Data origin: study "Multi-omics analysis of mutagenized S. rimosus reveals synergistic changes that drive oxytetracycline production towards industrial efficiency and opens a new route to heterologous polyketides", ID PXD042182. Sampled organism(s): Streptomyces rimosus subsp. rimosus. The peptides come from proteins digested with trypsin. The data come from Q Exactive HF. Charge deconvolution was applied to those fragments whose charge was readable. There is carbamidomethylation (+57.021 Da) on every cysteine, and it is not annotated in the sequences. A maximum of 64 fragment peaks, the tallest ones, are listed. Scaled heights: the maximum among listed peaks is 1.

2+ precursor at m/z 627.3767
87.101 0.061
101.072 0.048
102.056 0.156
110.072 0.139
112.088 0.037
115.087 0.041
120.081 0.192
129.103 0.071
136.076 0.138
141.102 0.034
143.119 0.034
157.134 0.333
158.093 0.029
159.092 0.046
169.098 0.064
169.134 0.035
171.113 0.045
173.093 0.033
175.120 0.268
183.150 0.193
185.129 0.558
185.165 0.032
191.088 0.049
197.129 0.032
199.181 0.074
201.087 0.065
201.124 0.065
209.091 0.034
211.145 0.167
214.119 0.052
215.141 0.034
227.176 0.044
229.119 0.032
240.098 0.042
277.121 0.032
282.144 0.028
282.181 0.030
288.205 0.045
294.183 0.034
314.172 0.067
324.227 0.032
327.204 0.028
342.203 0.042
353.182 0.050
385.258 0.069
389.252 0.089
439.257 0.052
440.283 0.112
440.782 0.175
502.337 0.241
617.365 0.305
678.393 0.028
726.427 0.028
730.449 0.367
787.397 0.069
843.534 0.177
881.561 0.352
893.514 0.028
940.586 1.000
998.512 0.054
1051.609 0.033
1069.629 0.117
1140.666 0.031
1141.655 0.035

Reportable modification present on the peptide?
No, none to report.

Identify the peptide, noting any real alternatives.
LAEPLLDITIR (high, 99%)

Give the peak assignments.
imm E at 102.06, imm R-NH3 at 112.09, a2 at 157.13, y1-NH3 at 158.09, AE-CO internal at 173.09, y1 at 175.12, PL-CO internal at 183.15, b2 at 185.13, IT-H2O internal at 197.13, LL-CO internal at 199.18, AE internal at 201.09, LD-CO internal at 201.12, PL internal at 211.15, IT internal at 215.14, LL internal at 227.18, LD internal at 229.12, y2 at 288.21, b3 at 314.17, PLL internal at 324.23, LLD internal at 342.20, y3 at 389.25, PLLD internal at 439.26, y4 at 502.34, y5 at 617.37, y6 at 730.45, y7 at 843.53, y8 at 940.59, y9-H2O at 1051.61, y9 at 1069.63, y10 at 1140.67